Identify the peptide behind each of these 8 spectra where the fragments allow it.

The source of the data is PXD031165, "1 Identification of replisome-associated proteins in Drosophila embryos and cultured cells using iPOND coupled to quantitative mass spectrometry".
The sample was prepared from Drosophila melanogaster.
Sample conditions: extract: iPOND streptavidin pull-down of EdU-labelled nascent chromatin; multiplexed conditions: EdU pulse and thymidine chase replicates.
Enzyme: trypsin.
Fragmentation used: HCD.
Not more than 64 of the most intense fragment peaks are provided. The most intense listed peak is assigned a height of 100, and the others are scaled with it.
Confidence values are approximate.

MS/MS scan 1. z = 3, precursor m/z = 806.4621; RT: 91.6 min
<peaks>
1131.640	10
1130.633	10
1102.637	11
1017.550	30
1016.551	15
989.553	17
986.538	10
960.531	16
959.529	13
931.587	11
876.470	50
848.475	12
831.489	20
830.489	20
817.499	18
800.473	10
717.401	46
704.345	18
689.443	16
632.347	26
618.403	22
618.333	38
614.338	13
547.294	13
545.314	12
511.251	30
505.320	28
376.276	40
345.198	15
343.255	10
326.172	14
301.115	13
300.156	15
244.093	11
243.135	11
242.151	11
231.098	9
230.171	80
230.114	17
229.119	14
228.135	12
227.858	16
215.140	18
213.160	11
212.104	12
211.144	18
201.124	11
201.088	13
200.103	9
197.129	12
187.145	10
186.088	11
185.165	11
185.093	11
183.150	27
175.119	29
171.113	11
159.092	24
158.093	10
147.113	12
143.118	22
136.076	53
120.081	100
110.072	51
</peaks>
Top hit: [TMT6plex]-STEAVLEGLQTQIQALEK[TMT6plex] picked at isotope +1, probability 0.99
Molecular formula: C100[13C]8H184N24[15N]2O35; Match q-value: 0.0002; Organism: Drosophila melanogaster
Peak assignments: 230.171 [whole tag] | 300.156 [int(EAV)] | 376.276 [y1] | 505.320 [y2] | 547.294 [b3] | 618.333 [b4] | 618.403 [y3] | 689.443 [y4] | 717.401 [b5] | 800.473 [y5-NH3] | 817.499 [y5] | 830.489 [b6] | 831.489 [b6 13C] | 959.529 [b7] | 960.531 [b7 13C] | 1016.551 [b8] | 1017.550 [b8 13C]

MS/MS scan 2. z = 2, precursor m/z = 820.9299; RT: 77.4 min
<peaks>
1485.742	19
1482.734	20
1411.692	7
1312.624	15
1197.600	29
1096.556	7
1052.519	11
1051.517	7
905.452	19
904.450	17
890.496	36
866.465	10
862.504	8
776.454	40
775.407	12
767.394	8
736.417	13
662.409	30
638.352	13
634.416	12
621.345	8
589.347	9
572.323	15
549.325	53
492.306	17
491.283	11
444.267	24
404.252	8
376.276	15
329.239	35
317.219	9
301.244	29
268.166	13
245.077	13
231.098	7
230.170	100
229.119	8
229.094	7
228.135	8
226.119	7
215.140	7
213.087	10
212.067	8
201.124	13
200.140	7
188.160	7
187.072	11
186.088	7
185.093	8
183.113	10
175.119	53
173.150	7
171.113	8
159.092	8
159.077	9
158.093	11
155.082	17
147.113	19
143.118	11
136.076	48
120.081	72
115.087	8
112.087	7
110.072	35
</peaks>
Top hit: [TMT6plex]-VDTTEEFPGLFR picked at isotope +1, probability 0.99
Molecular formula: C72[13C]4H115N16[15N]O23; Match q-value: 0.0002
Peak assignments: 112.087 [immonium R-NH3] | 120.081 [immonium F] | 158.093 [y1-NH3] | 175.119 [y1] | 230.170 [whole tag] | 268.166 [int(PGL)] | 301.244 [a1] | 329.239 [b1] | 444.267 [b2] | 572.323 [y5-NH3] | 589.347 [y5] | 736.417 [y6] | 775.407 [b5] | 904.450 [b6] | 905.452 [b6 13C] | 1051.517 [b7] | 1052.519 [b7 13C]

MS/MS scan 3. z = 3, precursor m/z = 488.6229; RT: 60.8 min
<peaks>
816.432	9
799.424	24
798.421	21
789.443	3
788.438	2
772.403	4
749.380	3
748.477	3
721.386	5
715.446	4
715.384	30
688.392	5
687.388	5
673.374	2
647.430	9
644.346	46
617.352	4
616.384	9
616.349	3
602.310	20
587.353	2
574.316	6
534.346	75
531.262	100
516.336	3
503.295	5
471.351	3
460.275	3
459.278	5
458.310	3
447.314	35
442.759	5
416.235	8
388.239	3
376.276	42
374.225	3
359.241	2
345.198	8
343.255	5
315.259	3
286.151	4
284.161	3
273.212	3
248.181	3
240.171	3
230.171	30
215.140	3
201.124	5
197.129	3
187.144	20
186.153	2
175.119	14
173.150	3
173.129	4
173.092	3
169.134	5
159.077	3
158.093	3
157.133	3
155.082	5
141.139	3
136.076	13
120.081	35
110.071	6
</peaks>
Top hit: [TMT6plex]-DADLATISAK[TMT6plex] picked at isotope +1, probability 0.99
Molecular formula: C58[13C]8H113N13[15N]2O21; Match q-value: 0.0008; Organism: Drosophila melanogaster
Peak assignments: 155.082 [int(AT-H2O)] | 159.077 [int(SA)] | 173.092 [int(AT)] | 173.129 [int(IS-CO)] | 187.144 [int(TI-CO)] | 197.129 [int(TI-H2O)] | 201.124 [int(IS)] | 215.140 [int(TI)] | 230.171 [whole tag] | 345.198 [b1] | 376.276 [y1] | 388.239 [a2] | 416.235 [b2] | 447.314 [y2] | 516.336 [y3-H2O] | 531.262 [b3] | 534.346 [y3] | 616.349 [a4] | 617.352 [a4 13C] | 644.346 [b4] | 647.430 [y4] | 687.388 [a5] | 688.392 [a5 13C] | 715.384 [b5] | 748.477 [y5] | 788.438 [a6] | 789.443 [a6 13C] | 798.421 [b6-H2O] | 799.424 [b6-H2O 13C] | 816.432 [b6]

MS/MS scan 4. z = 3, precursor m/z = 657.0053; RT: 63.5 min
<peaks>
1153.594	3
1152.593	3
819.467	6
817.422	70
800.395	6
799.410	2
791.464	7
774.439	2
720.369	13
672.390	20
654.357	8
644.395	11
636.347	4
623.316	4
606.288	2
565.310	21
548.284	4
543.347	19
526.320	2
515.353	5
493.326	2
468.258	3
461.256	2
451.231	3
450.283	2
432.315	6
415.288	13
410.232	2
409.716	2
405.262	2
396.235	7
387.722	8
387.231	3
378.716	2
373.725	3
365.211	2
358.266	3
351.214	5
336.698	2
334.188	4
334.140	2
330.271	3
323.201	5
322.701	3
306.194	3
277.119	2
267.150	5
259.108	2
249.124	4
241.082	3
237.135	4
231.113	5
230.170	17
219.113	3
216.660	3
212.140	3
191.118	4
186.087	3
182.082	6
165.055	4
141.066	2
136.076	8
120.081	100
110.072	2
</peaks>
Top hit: K[TMT6plex]GQEFFADPPRVDAY, probability 0.95
Molecular formula: C88[13C]4H134N21[15N]O26; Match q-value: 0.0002; Organism: Drosophila melanogaster
Peak assignments: 120.081 [immonium F] | 136.076 [immonium Y] | 182.082 [y1] | 186.087 [int(GQ)] | 191.118 [int(FA-CO)] | 219.113 [int(FA)] | 230.170 [whole tag] | 249.124 [int(EF-CO)] | 259.108 [int(EF-H2O)] | 277.119 [int(EF)] | 330.271 [a1] | 334.140 [int(FAD)] | 336.698 [b4(2+)] | 351.214 [int(PPR)] | 410.232 [b5(2+)] | 415.288 [b2] | 450.283 [int(PPRV)] | 468.258 [int(PRVD)] | 515.353 [a3] | 526.320 [b3-NH3] | 543.347 [b3] | 565.310 [int(PPRVD)] | 606.288 [y5-NH3] | 623.316 [y5] | 636.347 [int(PPRVDA)] | 644.395 [a4] | 672.390 [b4] | 720.369 [y6] | 799.410 [y7-H2O] | 800.395 [y7-NH3] | 817.422 [y7] | 1152.593 [b8] | 1153.594 [b8 13C]

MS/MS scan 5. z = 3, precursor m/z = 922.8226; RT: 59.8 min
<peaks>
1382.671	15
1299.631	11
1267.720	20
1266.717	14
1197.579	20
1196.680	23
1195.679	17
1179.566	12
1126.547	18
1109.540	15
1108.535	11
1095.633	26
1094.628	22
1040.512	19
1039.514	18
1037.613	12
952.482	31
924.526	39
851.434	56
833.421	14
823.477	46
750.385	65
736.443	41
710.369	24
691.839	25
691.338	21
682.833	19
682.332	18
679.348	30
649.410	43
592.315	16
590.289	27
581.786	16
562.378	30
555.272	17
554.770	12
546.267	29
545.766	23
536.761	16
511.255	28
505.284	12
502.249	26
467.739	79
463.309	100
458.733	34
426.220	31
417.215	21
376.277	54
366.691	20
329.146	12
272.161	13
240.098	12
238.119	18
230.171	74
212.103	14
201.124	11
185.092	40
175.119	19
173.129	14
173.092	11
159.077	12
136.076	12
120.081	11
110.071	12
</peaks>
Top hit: [TMT6plex]-SSTSSATTSSATTVATGLTSSSVSK[TMT6plex] picked at isotope +2, probability 0.99
Molecular formula: C107[13C]8H200N28[15N]2O47; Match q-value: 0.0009; Organism: Drosophila melanogaster
Peak assignments: 159.077 [int(SA)] | 173.092 [int(AT)] | 173.129 [int(TV-CO)] | 201.124 [int(TV)] | 230.171 [whole tag] | 272.161 [int(TVA)] | 376.277 [y1] | 463.309 [y2] | 505.284 [b3] | 562.378 [y3] | 592.315 [b4] | 649.410 [y4] | 679.348 [b5] | 736.443 [y5] | 750.385 [b6] | 823.477 [y6] | 833.421 [b7-H2O] | 851.434 [b7] | 924.526 [y7] | 952.482 [b8] | 1037.613 [y8] | 1039.514 [b9] | 1040.512 [b9 13C] | 1094.628 [y9] | 1095.633 [y9 13C] | 1108.535 [b10-H2O] | 1109.540 [b10-H2O 13C] | 1126.547 [b10] | 1179.566 [b11-H2O] | 1195.679 [y10] | 1196.680 [y10 13C] | 1197.579 [b11] | 1266.717 [y11] | 1267.720 [y11 13C]

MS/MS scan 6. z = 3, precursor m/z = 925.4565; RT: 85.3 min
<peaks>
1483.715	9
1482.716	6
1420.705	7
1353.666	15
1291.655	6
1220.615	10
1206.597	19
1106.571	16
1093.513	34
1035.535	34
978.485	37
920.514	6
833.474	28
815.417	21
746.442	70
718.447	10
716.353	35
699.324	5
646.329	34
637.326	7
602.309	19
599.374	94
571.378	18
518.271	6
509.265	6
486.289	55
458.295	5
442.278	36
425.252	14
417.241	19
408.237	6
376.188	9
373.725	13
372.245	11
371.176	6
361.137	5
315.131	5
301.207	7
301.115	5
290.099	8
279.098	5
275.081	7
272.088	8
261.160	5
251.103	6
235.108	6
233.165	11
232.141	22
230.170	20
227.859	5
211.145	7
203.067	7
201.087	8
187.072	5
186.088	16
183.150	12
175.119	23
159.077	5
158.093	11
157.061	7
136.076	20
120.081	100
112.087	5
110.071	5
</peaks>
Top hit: [TMT6plex]-AANLFSSDANAEFLDYVNC[Carbamidomethyl]PIGR picked at isotope +1, probability 0.99
Molecular formula: C119[13C]4H186N31[15N]O39S; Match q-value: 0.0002
Peak assignments: 112.087 [immonium R-NH3] | 120.081 [immonium F] | 136.076 [immonium Y] | 158.093 [y1-NH3] | 159.077 [int(DA-CO)] | 175.119 [y1] | 183.150 [int(PI-CO)] | 186.088 [int(AN)] | 187.072 [int(DA)] | 201.087 [int(AE)] | 203.067 [int(SD)] | 211.145 [int(PI)] | 230.170 [whole tag] | 232.141 [y2] | 233.165 [int(LF-CO)] | 235.108 [int(FS)] | 251.103 [int(DY-CO)] | 261.160 [int(LF)] | 272.088 [int(SSD-H2O)] | 275.081 [int(NC[Carbamidomethyl])] | 279.098 [int(DY)] | 290.099 [int(SSD)] | 301.115 [int(DAN)] | 301.207 [b1] | 315.131 [int(NAE)] | 361.137 [int(SSDA)] | 371.176 [int(C[Carbamidomethyl]PI)] | 372.245 [b2] | 376.188 [int(FLD)] | 425.252 [y4-NH3] | 442.278 [y4] | 458.295 [a3] | 486.289 [b3] | 571.378 [a4] | 599.374 [b4] | 602.309 [y5] | 699.324 [y6-NH3] | 716.353 [y6] | 718.447 [a5] | 746.442 [b5] | 815.417 [y7] | 833.474 [b6] | 920.514 [b7] | 978.485 [y8] | 1035.535 [b8] | 1093.513 [y9] | 1106.571 [b9] | 1206.597 [y10] | 1220.615 [b10] | 1291.655 [b11] | 1353.666 [y11] | 1420.705 [b12] | 1482.716 [y12] | 1483.715 [y12 13C]

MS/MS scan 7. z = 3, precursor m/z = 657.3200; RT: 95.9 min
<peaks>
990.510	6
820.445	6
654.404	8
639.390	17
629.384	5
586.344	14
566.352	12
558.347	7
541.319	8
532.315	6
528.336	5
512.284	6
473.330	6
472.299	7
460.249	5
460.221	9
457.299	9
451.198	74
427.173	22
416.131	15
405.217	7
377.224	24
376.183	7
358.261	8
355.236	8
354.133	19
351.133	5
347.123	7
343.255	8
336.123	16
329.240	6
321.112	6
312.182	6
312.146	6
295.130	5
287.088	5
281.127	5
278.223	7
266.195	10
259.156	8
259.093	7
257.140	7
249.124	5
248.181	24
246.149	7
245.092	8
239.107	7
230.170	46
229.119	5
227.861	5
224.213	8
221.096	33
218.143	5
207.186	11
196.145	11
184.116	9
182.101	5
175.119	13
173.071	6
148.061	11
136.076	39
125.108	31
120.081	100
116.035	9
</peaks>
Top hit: [TMT6plex]-VQTFDSTYFENIFE picked at isotope +1, probability 0.65 / something unlisted, probability 0.35
Peak assignments: 120.081 [immonium F] | 136.076 [immonium Y] | 148.061 [y1] | 230.170 [whole tag] | 295.130 [y2] | 329.240 [b1] | 457.299 [b2] | 541.319 [b3-NH3] | 558.347 [b3] | 820.445 [b5] | 990.510 [b7-H2O]

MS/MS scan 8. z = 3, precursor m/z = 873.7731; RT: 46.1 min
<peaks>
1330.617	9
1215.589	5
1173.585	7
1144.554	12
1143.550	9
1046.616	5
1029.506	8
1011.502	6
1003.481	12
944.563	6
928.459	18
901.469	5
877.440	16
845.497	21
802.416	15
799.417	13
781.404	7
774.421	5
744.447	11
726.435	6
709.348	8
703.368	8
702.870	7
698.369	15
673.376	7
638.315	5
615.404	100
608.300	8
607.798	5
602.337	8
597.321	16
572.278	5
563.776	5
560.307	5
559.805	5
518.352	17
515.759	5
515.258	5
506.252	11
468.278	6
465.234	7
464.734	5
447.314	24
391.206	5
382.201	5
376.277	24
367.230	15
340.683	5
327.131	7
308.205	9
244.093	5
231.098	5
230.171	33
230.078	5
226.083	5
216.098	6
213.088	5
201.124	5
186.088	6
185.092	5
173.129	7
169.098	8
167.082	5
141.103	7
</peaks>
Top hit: [TMT6plex]-HTETTETNADNETVTEPAAK[TMT6plex] picked at isotope +2, probability 0.99
Molecular formula: C103[13C]8H179N27[15N]2O43; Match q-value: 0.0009; Organism: Drosophila melanogaster
Peak assignments: 141.103 [int(PA-CO)] | 169.098 [int(PA)] | 173.129 [int(TV-CO)] | 186.088 [int(NA)] | 201.124 [int(TV)] | 213.088 [int(TE-H2O)] | 216.098 [int(TN)] | 226.083 [int(NE-H2O)] | 230.078 [int(DN)] | 230.171 [whole tag] | 231.098 [int(TE)] | 244.093 [int(NE)] | 308.205 [y4(2+)] | 340.683 [b4-H2O(2+)] | 367.230 [b1] | 376.277 [y1] | 391.206 [b5-H2O(2+)] | 447.314 [y2] | 464.734 [b6(2+)] | 465.234 [b6(2+) 13C] | 468.278 [b2] | 506.252 [b7-H2O(2+)] | 515.258 [b7(2+)] | 515.759 [b7(2+) 13C] | 518.352 [y3] | 572.278 [b8(2+)] | 597.321 [b3] | 607.798 [b9(2+)] | 608.300 [b9(2+) 13C] | 615.404 [y4] | 698.369 [b4] | 726.435 [y5-H2O] | 744.447 [y5] | 781.404 [b5-H2O] | 799.417 [b5] | 845.497 [y6] | 928.459 [b6] | 944.563 [y7] | 1011.502 [b7-H2O] | 1029.506 [b7] | 1143.550 [b8] | 1144.554 [b8 13C]